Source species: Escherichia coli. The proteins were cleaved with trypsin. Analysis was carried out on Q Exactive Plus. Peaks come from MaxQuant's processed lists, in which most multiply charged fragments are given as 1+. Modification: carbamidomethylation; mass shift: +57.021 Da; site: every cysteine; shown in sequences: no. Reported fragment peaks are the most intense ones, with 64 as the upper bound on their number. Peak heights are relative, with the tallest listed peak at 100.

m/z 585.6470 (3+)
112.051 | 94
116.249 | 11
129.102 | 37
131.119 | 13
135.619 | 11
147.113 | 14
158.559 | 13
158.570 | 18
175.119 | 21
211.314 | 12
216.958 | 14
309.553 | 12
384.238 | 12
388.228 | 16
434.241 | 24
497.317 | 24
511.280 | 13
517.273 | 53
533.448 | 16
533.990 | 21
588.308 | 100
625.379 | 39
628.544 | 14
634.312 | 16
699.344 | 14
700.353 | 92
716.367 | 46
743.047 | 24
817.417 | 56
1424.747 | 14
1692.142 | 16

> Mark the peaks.
175.119 [y1 +R] | 388.228 [y3 +VN] | 517.273 [y4 +E] | 588.308 [y5 +A] | 716.367 [y6 +Q] | 817.417 [y7 +T] | 384.238 [b3 +VRQ] | 497.317 [b4 +L] | 625.379 [b5 +Q] | 434.241 [b7^2 +QN] | 699.344 [y6-17] | 511.280 [b9-18^2]

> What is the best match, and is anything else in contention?
VRQLQQNATQAEVNR
P(correct): 99%
Also possible: n/a